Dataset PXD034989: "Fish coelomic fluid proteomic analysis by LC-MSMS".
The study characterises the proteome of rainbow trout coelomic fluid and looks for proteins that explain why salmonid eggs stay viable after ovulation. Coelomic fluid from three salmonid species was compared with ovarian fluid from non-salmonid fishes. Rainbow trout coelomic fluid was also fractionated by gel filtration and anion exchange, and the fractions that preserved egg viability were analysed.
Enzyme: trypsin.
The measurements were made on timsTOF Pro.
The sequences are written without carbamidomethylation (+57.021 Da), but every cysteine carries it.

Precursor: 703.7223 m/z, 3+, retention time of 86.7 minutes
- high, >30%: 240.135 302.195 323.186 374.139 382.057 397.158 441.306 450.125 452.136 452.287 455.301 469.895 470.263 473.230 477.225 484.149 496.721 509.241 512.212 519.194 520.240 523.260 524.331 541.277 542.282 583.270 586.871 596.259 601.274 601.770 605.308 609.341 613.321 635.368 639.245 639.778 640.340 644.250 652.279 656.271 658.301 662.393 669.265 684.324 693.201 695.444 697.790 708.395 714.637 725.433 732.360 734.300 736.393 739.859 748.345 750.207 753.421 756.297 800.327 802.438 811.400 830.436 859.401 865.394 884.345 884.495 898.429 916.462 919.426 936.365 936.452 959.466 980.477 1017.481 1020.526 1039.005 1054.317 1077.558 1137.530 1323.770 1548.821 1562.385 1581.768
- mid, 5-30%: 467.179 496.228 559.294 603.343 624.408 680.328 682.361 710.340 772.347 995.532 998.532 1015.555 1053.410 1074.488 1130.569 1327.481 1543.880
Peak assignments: y8 at 859.401; y10 at 1017.481; y10++ at 509.241; y11 at 1130.569; b5 at 541.277; b6 at 640.340; b7 at 753.421; y4-NH3 at 473.230; y5-NH3 at 601.274; y9-H2O at 898.429; y12-H2O++ at 613.321; b5-H2O at 523.260; b7-NH3 at 736.393; a7 at 725.433
Call: QGVQQVLLLITGGPSQDEVK (strong, 90%)
Calculated mass: 2108.1477 Da | Matched intensity: 16% | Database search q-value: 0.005 | Neutral mass: 2108.145 Da | Residues the ladder does not order: Q1-Q5, T11-G12, G13-K20